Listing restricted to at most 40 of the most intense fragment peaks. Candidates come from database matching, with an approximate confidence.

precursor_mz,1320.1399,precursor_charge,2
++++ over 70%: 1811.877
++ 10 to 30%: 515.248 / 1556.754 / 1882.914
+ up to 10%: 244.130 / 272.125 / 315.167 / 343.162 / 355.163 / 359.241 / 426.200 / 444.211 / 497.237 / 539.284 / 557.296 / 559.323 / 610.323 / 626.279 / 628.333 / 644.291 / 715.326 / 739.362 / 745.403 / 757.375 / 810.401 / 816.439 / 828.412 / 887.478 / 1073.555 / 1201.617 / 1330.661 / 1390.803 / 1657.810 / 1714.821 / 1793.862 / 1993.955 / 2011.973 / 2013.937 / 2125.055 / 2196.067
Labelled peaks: 359.24 [y3 +LAR] | 559.32 [y5 +AE] | 745.40 [y6 +W] | 816.44 [y7 +A] | 887.48 [y8 +A] | 1073.56 [y9 +W] | 1201.62 [y10 +Q] | 1330.66 [y11 +E] | 1556.75 [y13 +PE] | 1657.81 [y14 +T] | 1714.82 [y15 +G] | 1811.88 [y16 +P] | 1882.91 [y17 +A] | 2011.97 [y18 +E] | 2125.06 [y19 +I] | 2196.07 [y20 +A] | 244.13 [b3 +TAA] | 315.17 [b4 +A] | 444.21 [b5 +E] | 515.25 [b6 +A] | 628.33 [b7 +I] | 757.38 [b8 +E] | 828.41 [b9 +A] | 1793.86 [y16-H2O] | 1993.96 [y18-H2O] | 426.20 [b5-H2O] | 497.24 [b6-H2O] | 610.32 [b7-H2O] | 739.36 [b8-H2O] | 810.40 [b9-H2O] | 272.13 [AAE internal] | 343.16 [AAAE internal] | 355.16 [EAPG internal]
Match: TAAAEAIEAPGTPEEQWAAWAELAR - near certain
Mods: none; Calculated monoisotopic mass: 2638.2663 Da; Explained intensity: 94%; Backbone bonds with an ion: 18 of 24; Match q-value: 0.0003; Source protein: 1D-myo-inositol 2-acetamido-2-deoxy-alpha-D-glucopyranoside deacetylase (mshB1, A0ABY3YSR4); Order not shown by the fragments: T1-A3, P13-E14, A21-E22, L23-R25

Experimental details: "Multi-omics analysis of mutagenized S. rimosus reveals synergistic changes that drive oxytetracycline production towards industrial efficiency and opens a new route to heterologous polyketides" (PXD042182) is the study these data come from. Taxon: Streptomyces rimosus subsp. rimosus. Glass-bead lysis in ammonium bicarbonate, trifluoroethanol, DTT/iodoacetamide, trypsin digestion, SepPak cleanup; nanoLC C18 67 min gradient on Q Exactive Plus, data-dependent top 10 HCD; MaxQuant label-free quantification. Sample conditions: material: cells. The peptides come from proteins digested with trypsin. Fragments with a clear isotope pattern were recalculated as singly charged ions.